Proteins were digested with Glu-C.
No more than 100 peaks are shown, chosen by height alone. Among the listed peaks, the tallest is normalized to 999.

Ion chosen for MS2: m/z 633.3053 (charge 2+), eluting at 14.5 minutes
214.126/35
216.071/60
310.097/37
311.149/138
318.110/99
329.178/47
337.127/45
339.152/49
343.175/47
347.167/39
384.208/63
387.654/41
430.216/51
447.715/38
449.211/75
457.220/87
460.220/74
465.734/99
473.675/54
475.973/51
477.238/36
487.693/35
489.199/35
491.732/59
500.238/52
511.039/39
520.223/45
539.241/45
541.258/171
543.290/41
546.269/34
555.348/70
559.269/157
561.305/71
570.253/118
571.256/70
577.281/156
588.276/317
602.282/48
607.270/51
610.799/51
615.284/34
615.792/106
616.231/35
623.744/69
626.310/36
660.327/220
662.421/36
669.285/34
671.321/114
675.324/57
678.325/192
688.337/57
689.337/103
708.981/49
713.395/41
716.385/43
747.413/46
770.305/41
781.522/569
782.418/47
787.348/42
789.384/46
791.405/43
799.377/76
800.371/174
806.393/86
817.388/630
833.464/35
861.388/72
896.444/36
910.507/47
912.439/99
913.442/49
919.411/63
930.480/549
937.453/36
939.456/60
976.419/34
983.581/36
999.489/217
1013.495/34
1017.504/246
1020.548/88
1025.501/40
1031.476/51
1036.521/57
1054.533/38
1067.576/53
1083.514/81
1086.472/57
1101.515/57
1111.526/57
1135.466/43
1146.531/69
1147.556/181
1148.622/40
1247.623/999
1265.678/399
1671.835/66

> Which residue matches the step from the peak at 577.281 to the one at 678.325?
The gap is 101.044, which matches threonine (T), residue mass 101.048.

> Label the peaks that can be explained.
y5 577.281
y6 678.325
y7 806.393
b3 329.178
b4 460.220
b5 588.276
b6 689.337
b7 817.388
b8 930.480
b9 1017.504
b10 1146.531
y5-18 559.269
y6-18 660.327
y8-18 919.411
b6-18 671.321
b7-18 799.377
b7-17 800.371
b9-18 999.489

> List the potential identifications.
LSQMQTQISET
Assignment confidence: 0.99